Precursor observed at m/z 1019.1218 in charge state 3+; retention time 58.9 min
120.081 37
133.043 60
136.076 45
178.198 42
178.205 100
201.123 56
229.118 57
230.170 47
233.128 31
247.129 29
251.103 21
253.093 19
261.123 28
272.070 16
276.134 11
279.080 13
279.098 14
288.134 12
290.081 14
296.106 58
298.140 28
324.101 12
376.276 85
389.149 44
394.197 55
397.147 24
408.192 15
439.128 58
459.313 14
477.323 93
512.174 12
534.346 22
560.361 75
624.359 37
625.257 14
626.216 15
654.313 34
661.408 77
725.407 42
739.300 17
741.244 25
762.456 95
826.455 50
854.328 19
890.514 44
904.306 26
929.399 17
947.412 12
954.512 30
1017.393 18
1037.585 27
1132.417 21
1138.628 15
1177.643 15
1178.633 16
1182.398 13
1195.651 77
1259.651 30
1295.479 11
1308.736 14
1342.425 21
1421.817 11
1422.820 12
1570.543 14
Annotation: 376.276: y1, 477.323: y2, 624.359: y3, 725.407: y4, 826.455: y5, 954.512: y6, 1259.651: y9, 229.118: b2, 389.149: b3, 1570.543: b13, 459.313: y2-H2O, 560.361: y3-CH4SO, 661.408: y4-CH4SO, 762.456: y5-CH4SO, 890.514: y6-CH4SO, 1037.585: y7-CH4SO, 1138.628: y8-CH4SO, 1195.651: y9-CH4SO, 1308.736: y10-CH4SO, 1421.817: y11-CH4SO, 201.123: a2, 397.147: internal DGSH, 439.128: internal C[Carbamidomethyl]YD, 120.081: immonium F, 133.043: immonium C(cam), 136.076: immonium Y, 230.170: intact tag, 1422.820: y11-CH4SO isotope
Likeliest peptide: VEC[Carbamidomethyl]YDYDNDGSHDLIGTFQTTM[Oxidation]TK[TMT6plex], probability 90%
Mods: carbamidomethylation on C3, oxidation on M22 and a TMT 6/10/11-plex tag on K24
Matched intensity: 60%
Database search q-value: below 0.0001
From protein: Copine-3 (Cpne3, Q8BT60)
Protein positions: 212-235
Species: Mus musculus
Stretches of unproven order: V1-E2, Y4-D13, G16-F18

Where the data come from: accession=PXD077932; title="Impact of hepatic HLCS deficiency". organism=Mus musculus. Experimental condition: run type: fraction series; material: liver; genotype: Hlcs floxed; time: 24 h fasted; tmt mix: eGFP-injected control and iCre-injected Hlcs liver knockout; fraction: 20. Digestion was done with trypsin. Instrument used: Orbitrap Fusion Lumos. Fragmentation used: HCD.